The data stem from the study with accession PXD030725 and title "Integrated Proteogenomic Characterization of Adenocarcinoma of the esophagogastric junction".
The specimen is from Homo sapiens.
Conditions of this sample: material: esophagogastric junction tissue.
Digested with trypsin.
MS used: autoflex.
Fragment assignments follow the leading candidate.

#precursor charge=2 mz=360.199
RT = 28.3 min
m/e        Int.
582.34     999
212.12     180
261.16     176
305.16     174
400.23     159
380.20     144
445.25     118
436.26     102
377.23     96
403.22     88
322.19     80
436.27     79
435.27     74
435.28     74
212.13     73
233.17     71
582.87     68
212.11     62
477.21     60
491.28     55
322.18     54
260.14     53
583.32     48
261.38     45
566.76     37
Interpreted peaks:
y_3: 261.16
b_3: 322.18
y_4-H2O: 380.20
y_6: 582.34
Best candidate: HLAHGGK
Chance of being right: 65%